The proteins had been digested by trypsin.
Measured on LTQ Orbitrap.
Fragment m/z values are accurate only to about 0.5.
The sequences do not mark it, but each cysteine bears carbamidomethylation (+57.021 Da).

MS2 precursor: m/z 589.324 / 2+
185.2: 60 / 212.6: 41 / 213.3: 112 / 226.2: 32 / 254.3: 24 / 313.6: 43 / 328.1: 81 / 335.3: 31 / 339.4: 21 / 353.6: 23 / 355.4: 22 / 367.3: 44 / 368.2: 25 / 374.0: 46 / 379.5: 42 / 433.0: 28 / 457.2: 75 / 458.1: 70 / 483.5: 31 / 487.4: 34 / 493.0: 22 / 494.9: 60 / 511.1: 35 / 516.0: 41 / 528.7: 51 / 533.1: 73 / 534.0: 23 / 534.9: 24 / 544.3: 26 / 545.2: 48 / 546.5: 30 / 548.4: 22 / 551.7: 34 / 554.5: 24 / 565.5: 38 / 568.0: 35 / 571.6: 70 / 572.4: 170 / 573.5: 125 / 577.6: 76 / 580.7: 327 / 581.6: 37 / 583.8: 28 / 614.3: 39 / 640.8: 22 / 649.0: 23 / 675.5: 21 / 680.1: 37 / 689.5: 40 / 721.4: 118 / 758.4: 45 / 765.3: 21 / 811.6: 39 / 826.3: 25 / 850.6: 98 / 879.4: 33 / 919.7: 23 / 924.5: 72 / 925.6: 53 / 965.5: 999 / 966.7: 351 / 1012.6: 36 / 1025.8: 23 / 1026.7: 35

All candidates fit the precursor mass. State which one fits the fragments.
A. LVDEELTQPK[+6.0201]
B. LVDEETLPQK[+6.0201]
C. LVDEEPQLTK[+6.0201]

LVDEEPQLTK[+6.0201], listed as C.

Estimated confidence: 0.99
Assignments:
| m/z | ion |
|---|---|
| 185.2 | a2+ |
| 213.3 | b2+ |
| 254.3 | y2+ |
| 328.1 | b3+ |
| 367.3 | y3+ |
| 457.2 | b4+ |
| 580.7 | p-H2O++ |
| 721.4 | y6+ |
| 850.6 | y7+ |
| 924.5 | b8+ |
| 925.6 | b8+ 13C |
| 965.5 | y8+ |
| 966.7 | y8+ 13C |